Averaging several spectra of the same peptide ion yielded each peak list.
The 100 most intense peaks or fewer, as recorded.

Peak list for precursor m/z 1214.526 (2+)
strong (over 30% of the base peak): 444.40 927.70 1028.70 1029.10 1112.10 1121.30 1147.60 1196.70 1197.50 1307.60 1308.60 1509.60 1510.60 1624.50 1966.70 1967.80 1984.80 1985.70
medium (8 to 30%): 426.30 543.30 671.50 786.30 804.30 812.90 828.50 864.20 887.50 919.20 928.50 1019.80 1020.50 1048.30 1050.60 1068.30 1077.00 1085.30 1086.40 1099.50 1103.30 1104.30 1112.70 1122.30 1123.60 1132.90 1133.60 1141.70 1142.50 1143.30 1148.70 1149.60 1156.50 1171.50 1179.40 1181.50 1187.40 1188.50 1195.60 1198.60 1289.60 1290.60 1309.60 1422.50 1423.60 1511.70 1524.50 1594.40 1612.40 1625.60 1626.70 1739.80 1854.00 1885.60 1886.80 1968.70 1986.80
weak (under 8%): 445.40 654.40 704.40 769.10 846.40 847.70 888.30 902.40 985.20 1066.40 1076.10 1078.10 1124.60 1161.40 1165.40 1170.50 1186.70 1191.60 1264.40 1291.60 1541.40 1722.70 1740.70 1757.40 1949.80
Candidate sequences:
- GSLDSDNDDSDC[+57.0215]PYSEKVPSIK 0.99
PTMs: carbamidomethylation on C12 | Elemental formula: C99H154N26O43S | Intensity explained: 58% | Protein's organism: Rattus norvegicus | Order taken from the database: G1-S2, L3-D4, S15-E16, P19-K22
Peak annotations: 426.30 = y4-H2O | 444.40 = y4 | 445.40 = y4 isotope | 543.30 = y5 | 671.50 = y6 | 786.30 = b8-H2O | 804.30 = b8 | 812.90 = y14(2+) | 887.50 = y8 | 902.40 = b9-NH3 | 919.20 = b9 | 927.70 = y16(2+) | 985.20 = y17(2+) | 1028.70 = y18(2+) | 1050.60 = y9 | 1103.30 = b11-H2O | 1121.30 = b11 | 1122.30 = b11 isotope | 1142.50 = y20(2+) | 1147.60 = y10 | 1148.70 = y10 isotope | 1264.40 = b12-NH3 | 1289.60 = y11-H2O | 1290.60 = y11-NH3 | 1291.60 = y11-NH3 isotope | 1307.60 = y11 | 1308.60 = y11 isotope | 1422.50 = y12 | 1423.60 = y12 isotope | 1509.60 = y13 | 1510.60 = y13 isotope | 1524.50 = b14-NH3 | 1541.40 = b14 | 1624.50 = y14 | 1625.60 = y14 isotope | 1722.70 = y15-NH3 | 1739.80 = y15 | 1740.70 = y15 isotope | 1757.40 = b16 | 1854.00 = y16 | 1885.60 = b17 | 1966.70 = b18-H2O | 1967.80 = b18-H2O isotope | 1984.80 = b18 | 1985.70 = b18 isotope

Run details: The sample under study is from Rattus norvegicus. Which fragmentation method? CID. Fragment masses are of low resolution, good to about 0.5 m/z.